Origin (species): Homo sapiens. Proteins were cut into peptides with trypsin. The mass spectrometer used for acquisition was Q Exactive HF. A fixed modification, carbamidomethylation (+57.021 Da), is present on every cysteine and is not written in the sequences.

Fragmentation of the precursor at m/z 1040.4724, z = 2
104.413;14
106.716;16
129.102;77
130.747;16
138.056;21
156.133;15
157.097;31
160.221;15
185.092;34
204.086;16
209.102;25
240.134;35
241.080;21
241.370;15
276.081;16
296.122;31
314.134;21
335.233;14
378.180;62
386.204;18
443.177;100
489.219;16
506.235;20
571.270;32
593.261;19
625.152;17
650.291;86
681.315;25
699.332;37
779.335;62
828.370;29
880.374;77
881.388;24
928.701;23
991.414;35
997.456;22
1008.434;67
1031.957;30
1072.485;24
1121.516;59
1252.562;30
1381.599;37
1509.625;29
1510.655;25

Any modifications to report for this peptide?
Modifications to report: none.

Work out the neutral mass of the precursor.
M = (m/z − 1.00728) × 2 = 2078.930 Da.

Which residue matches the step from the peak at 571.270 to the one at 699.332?
Gap: 128.062 | Match: glutamine (Q) | Residue mass: 128.059

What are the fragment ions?
b4 at 443.177, y6 at 650.291, y8 at 880.374, y1-H2O at 129.102, y9 at 1008.434, y7 at 779.335, y3 at 378.180, y10 at 1121.516, y12 at 1381.599, b6 at 699.332, y9-NH3 at 991.414, b2 at 185.092, b5 at 571.270, b3-H2O at 296.122, a2 at 157.097, y11 at 1252.562, parent-NH3 2+ at 1031.957, b7 at 828.370, b6-H2O at 681.315, b9 at 1072.485, b3 at 314.134, y4 at 506.235, y5 at 593.261, EKQ internal at 386.204, y4-NH3 at 489.219

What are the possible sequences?
1. SPEEKQEMLQTEGSQCAK [0.99]

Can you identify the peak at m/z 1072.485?
m/z 1072.485 = b9; the first 9 residues (SPEEKQEML), charge 1+.

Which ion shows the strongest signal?
The signal at m/z 443.177 corresponds to b4, namely the first 4 residues (SPEE), charge 1+.

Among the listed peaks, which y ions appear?
y3, y4, y5, y6, y7, y8, y9, y10, y11 and y12.